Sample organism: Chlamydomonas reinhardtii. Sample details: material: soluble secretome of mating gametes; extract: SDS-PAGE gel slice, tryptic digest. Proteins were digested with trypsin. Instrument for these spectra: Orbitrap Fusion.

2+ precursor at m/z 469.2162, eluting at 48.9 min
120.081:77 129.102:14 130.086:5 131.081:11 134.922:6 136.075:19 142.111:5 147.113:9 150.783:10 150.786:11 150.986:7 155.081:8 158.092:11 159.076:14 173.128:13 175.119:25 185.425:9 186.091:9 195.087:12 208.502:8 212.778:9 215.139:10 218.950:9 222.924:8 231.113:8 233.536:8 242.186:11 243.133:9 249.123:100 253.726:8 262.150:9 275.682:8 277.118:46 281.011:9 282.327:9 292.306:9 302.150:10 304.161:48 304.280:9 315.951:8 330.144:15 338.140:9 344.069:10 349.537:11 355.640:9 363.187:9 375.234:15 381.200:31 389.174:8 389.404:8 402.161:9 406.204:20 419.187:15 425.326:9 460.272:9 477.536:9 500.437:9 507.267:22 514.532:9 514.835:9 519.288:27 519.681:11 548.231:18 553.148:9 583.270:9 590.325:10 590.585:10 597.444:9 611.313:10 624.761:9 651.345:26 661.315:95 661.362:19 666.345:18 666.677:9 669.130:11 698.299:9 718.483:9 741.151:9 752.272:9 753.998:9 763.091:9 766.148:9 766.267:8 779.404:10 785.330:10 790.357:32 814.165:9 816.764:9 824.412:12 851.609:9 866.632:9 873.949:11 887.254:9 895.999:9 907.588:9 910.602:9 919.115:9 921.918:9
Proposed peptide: FELEDER
Reliability: almost certain, 99%
Formula: C40H60N10O16 | Monoisotopic mass: 936.4189 Da | Error: -1.1 ppm | Intensity explained: 34% | Cleavages seen: 6 of 6 | Order taken from the database: none
Marked peaks: 175.119 y1; 304.161 y2; 419.187 y3; 548.231 y4; 661.315 y5; 790.357 y6; 277.118 b2; 158.092 y1-NH3; 402.161 y3-NH3; 249.123 a2; 120.081 imm. F